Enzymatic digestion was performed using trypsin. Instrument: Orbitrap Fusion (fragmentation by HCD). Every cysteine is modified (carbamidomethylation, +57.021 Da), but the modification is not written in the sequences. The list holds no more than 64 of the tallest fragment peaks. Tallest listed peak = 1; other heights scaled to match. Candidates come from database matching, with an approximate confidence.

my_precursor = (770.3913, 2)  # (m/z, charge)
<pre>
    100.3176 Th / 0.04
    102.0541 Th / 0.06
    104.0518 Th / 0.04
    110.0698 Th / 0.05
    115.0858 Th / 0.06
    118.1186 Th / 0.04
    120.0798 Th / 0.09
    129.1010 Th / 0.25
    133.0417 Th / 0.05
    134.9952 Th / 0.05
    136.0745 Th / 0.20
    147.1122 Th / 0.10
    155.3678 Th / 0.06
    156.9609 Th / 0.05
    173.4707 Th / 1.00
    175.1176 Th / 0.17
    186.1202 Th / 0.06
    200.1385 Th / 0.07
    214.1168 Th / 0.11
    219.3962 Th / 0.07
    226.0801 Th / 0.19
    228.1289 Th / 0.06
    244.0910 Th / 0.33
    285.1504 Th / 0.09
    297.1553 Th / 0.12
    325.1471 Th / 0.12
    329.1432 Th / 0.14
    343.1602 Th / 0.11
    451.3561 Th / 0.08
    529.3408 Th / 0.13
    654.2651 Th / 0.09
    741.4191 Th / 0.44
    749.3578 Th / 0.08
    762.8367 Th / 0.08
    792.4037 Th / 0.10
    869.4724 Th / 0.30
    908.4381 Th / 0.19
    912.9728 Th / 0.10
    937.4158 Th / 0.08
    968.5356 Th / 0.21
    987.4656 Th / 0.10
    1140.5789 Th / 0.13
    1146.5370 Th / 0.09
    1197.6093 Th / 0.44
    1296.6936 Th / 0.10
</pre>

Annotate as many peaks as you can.
a1 at 102.05 | y1 at 175.12 | int. NV-CO at 186.12 | int. NV at 214.12 | b2-H2O at 226.08 | b2 at 244.09 | b3-H2O at 325.15 | int. VGGD at 329.14 | b3 at 343.16 | y4 at 529.34 | b7-NH3 at 654.27 | y6 at 741.42 | y7 at 869.47 | y8 at 968.54 | y10 at 1140.58 | y11 at 1197.61 | y12 at 1296.69

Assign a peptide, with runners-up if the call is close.
ENVGGDVQPDQLIR, probability 99%

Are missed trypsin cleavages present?
Zero.